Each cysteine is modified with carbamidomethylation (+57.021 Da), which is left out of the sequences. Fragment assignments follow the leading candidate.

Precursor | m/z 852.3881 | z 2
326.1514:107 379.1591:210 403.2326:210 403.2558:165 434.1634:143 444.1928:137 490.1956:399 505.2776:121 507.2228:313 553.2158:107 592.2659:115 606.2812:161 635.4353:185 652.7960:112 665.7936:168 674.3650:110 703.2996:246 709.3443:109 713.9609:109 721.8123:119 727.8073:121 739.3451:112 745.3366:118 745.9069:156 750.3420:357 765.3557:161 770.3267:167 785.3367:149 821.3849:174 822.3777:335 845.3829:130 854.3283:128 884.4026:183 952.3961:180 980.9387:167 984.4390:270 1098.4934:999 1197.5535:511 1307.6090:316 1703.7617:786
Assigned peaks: b3+ at 379.1591, y4+ at 403.2326, b4-NH3+ at 490.1956, b4+ at 507.2228, b5+ at 606.2812, b6-NH3+ at 703.2996, y7+ at 750.3420, y8+ at 821.3849, y9+ at 984.4390, y10+ at 1098.4934, y11+ at 1197.5535, y12-H2O+ at 1307.6090, p+ at 1703.7617
Leading candidate: NTYQVNYADMTANAK
P(correct): 99%
Other candidates: nothing close
Modifications: none
Theoretical neutral mass: 1702.7621 Da
Mass error: -0.3 ppm
Bond coverage: 7 of 14
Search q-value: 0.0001
Precursor neutral mass: 1702.762 Da

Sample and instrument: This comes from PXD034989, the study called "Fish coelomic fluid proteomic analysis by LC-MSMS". The enzyme used for digestion was trypsin. Note that the instrument was timsTOF Pro.